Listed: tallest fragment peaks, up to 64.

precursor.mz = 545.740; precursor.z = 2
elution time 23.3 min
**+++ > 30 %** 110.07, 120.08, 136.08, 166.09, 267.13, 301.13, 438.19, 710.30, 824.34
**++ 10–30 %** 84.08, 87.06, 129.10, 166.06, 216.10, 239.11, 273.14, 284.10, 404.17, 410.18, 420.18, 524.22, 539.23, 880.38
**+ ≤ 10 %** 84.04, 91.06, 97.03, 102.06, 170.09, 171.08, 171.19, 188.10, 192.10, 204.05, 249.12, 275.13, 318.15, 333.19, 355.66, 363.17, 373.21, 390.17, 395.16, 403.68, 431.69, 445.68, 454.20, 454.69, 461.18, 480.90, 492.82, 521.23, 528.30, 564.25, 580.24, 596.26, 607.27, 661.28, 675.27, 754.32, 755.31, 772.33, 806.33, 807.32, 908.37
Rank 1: YHHTGNNTF
Match confidence: very strong
Mods: none; Chemical formula: C48H63N15O15; Backbone bonds with an ion: 7 of 8; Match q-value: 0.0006; Protein match: Protein enabled homolog (ENAH, Q8N8S7); Location: 38-46; Protein's organism: Homo sapiens; Observed mass: 1089.465 Da
Fragment matches:
* 166.09 = y1 +F
* 267.13 = y2 +T
* 301.13 = b2 +YH
* 438.19 = b3 +H
* 539.23 = b4 +T
* 596.26 = b5 +G
* 710.30 = b6 +N
* 355.66 = b6++
* 824.34 = b7 +N
* 249.12 = y2-H2O
* 363.17 = y3-H2O
* 420.18 = b3-H2O
* 521.23 = b4-H2O
* 806.33 = b7-H2O
* 807.32 = b7-NH3
* 403.68 = b7-H2O++
* 404.17 = b7-NH3++
* 908.37 = b8-NH3
* 454.20 = b8-H2O++
* 454.69 = b8-NH3++
* 273.14 = a2
* 188.10 = NT-CO internal
* 216.10 = NT internal
* 239.11 = HT internal
* 275.13 = HH internal
* 410.18 = HTGN internal
* 87.06 = N immonium
* 110.07 = H immonium
* 120.08 = F immonium
* 136.08 = Y immonium

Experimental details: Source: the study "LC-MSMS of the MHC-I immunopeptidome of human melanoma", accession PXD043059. The sample was sourced from Homo sapiens. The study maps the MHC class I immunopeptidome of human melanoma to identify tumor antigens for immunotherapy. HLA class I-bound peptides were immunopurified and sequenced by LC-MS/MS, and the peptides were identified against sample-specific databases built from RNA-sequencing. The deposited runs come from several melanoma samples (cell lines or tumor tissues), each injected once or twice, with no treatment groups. Conditions of this sample: extract: MHC class I immunoprecipitated peptides. These are peptides measured without any protease digest. For these measurements the instrument was orbitrap.